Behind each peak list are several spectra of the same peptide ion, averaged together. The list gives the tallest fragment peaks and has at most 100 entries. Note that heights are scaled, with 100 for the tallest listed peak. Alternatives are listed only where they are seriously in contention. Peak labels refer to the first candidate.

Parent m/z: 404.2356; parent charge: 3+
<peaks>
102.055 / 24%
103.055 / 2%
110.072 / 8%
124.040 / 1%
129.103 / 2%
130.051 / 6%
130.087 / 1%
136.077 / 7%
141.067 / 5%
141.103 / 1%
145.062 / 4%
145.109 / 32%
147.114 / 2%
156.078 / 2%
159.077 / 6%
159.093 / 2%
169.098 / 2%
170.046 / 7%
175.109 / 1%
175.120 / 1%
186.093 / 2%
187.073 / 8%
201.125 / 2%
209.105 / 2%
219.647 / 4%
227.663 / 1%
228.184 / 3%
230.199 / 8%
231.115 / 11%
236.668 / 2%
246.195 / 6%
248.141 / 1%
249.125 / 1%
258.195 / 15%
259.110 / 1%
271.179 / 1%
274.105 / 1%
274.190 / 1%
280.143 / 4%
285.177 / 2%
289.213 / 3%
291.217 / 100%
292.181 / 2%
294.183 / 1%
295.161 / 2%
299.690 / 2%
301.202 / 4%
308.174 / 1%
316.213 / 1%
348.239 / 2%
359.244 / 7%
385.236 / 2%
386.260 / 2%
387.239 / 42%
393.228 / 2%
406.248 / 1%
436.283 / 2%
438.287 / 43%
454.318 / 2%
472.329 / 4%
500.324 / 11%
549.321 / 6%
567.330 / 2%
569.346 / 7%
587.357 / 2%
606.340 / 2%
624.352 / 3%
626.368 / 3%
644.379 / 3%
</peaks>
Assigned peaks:
y1 291.22
y2 438.29
y2 2+ 219.65
y3 567.33
y4 624.35
b1 258.20
b2 387.24
b3 500.32
b4 587.36
b5 644.38
y1-NH3 274.19
y3-H2O 549.32
y4-H2O 606.34
b4-H2O 569.35
b5-H2O 626.37
a1 230.20
a2 359.24
a3 472.33
int SG 145.06
int GE-CO 159.08
int GE 187.07
int IS 201.13
int SGE 274.11
imm(E) 102.06
whole tag 145.11
Call: [iTRAQ4plex]-LEISGEFK[iTRAQ4plex] (0.99)
Mods: an iTRAQ 4-plex tag on the N-terminus and an iTRAQ 4-plex tag on K8; Calculated monoisotopic mass: 1209.6849 Da; Intensity explained: 75%; Backbone bonds with an ion: 7 of 7; Order taken from the database: none

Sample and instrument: organism=Plasmodium falciparum. Ion dissociation was performed by HCD.